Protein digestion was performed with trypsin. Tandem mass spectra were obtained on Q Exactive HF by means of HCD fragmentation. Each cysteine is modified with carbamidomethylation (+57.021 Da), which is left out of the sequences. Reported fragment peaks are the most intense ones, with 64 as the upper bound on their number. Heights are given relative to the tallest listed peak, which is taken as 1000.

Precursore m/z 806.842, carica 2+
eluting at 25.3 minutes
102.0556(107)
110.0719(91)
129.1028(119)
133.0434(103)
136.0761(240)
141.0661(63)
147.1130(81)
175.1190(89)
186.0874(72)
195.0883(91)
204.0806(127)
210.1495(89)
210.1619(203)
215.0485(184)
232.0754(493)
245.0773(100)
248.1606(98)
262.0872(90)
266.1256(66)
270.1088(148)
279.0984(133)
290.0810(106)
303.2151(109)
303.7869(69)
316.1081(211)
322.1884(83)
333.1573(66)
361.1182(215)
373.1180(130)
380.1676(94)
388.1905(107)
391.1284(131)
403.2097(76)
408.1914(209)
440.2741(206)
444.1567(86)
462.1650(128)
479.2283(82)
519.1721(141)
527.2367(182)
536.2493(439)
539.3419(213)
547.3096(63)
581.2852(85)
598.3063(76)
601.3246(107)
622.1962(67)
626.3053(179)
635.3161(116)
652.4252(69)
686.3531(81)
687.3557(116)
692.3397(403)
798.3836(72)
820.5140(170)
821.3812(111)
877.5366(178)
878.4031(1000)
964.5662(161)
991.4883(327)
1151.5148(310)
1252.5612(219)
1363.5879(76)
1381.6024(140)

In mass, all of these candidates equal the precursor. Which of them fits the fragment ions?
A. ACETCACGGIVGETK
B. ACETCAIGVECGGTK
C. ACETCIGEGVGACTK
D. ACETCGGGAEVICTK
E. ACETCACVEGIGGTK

Option C: ACETCIGEGVGACTK. Series b and y, matched ions: 10 for A, 10 for B, 17 for C, 11 for D and 10 for E.

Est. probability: 99%
Identified fragments: 878.4031 y9, 232.0754 b2, 536.2493 y5, 692.3397 y7, 991.4883 y10, 1151.5148 y11, 1252.5612 y12, 361.1182 b3, 408.1914 y3, 1381.6024 y13, 391.1284 CET internal, 373.1180 CET-H2O internal, 462.1650 b4, 204.0806 a2, 129.1028 y1-H2O, 635.3161 y6, 821.3812 y8, 102.0556 immonium E, 290.0810 CE internal, 133.0434 immonium C(cam), 248.1606 y2, 262.0872 TC internal, 444.1567 b4-H2O, 479.2283 y4, 147.1130 y1, 1363.5879 y13-H2O, 622.1962 b5